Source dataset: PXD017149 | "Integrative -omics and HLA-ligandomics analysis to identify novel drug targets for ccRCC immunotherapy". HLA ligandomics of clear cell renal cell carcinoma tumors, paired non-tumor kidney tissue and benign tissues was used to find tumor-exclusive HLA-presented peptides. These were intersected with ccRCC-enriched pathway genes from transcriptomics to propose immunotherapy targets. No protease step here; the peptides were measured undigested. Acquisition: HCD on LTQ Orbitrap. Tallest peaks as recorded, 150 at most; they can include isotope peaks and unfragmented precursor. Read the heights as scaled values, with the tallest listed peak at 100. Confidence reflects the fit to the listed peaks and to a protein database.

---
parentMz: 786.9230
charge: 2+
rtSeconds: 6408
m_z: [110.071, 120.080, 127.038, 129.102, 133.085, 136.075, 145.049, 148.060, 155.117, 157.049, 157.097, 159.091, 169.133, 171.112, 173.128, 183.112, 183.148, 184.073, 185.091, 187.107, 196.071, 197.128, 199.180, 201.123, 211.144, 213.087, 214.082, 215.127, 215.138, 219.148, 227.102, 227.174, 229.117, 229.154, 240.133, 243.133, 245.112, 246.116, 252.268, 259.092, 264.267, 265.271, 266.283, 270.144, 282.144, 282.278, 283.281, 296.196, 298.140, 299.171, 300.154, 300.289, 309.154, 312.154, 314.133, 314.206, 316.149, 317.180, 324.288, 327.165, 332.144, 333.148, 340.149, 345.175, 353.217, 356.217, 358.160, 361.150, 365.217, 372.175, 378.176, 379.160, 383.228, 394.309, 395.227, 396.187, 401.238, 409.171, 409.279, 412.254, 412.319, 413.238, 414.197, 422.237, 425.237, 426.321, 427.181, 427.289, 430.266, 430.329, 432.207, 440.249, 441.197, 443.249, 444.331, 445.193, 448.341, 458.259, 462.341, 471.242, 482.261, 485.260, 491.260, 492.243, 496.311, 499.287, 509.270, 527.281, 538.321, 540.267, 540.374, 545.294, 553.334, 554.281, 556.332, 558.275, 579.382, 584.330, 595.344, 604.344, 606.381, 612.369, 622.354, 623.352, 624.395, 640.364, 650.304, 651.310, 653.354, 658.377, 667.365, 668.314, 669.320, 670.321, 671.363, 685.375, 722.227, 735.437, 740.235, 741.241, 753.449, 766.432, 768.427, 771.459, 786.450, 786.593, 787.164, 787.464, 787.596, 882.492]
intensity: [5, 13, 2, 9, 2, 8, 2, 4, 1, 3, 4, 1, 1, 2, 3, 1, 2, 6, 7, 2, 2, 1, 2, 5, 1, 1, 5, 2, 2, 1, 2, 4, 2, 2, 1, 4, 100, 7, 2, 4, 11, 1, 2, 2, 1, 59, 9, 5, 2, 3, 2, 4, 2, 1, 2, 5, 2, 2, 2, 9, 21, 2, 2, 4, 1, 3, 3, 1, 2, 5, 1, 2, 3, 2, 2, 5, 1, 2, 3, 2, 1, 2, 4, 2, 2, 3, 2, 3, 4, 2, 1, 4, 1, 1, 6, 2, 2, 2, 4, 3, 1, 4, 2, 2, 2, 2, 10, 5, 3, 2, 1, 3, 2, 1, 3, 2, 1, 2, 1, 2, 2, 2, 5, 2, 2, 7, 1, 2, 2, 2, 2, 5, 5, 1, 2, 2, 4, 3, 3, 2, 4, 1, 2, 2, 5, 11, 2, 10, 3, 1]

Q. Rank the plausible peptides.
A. GSSILSILLEEVSPE (very strong, 99%)

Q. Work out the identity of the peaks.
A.
mz,ion
245.112,y2
332.144,y3
327.165,b4-18
640.364,b7-18
246.116,y2 13C
527.281,b6-18
372.175,LEE internal
296.196,SIL-18 internal
214.082,b3-18
314.206,SIL internal
753.449,b8-18
345.175,b4
485.260,LLEE internal
430.266,a5
440.249,b5-18
148.060,y1
427.289,ILSI internal
356.217,LLE internal
471.242,LEEV internal
545.294,b6
358.160,EEV internal
771.459,b8
458.259,b5
658.377,b7
340.149,EEV-18 internal
333.148,y3 13C
317.180,a4
227.102,y2-18
298.140,EVS-18 internal
316.149,EVS internal
314.133,y3-18
445.193,EEVS internal
401.238,SSIL internal

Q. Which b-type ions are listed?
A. b4, b5, b6, b7 and b8.

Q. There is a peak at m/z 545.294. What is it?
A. m/z 545.294 represents b6, namely the first 6 residues (GSSILS), charge 1+.